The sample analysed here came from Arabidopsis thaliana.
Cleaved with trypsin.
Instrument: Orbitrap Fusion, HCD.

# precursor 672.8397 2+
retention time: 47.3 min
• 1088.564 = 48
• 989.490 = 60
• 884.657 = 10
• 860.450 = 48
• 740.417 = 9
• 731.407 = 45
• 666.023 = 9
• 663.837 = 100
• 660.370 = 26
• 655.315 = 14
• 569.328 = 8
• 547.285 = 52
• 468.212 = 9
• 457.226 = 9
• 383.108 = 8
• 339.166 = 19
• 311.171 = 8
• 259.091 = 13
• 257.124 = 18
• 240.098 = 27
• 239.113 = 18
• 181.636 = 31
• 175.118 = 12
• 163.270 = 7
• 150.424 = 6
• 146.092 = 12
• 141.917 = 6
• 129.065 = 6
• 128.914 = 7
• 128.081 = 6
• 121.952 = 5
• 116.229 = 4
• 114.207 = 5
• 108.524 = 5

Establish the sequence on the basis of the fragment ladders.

Charge 2+ and m/z 672.8397 put the neutral mass of the precursor at 1343.665 Da.

y series, reading in from the C-terminus, initial value water plus a proton (19.018):
y1 175.118: +156.100 = R
y? 547.285: +372.167 = perhaps W + W
y? 660.370: +113.085 = L/I
y? 731.407: +71.037 = A
y? 860.450: +129.043 = E
y? 989.490: +129.040 = E
y? 1088.564: +99.074 = V
Subtracting the last y ion from MH+: 256.11 = perhaps Q + Q

From these steps alone: <gap 256.11>VEEAL<gap 372.167>R. Each L may be isoleucine.

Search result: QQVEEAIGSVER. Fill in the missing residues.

256.11: QQ, 256.117 by calculation
372.167: GSVE, 372.164 by calculation
Whole peptide: calculated 1343.668 Da, measured 1343.665.

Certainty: 0.99
Ions assigned:
| m/z | ion |
|---|---|
| 663.837 | parent-H2O++ |
| 989.490 | y9 |
| 547.285 | y5 |
| 1088.564 | y10 |
| 860.450 | y8 |
| 731.407 | y7 |
| 240.098 | b2-NH3 |
| 660.370 | y6 |
| 339.166 | b3-NH3 |
| 239.113 | b2-H2O |
| 257.124 | b2 |
| 259.091 | internal EE |
| 175.118 | y1 |
| 468.212 | b4-NH3 |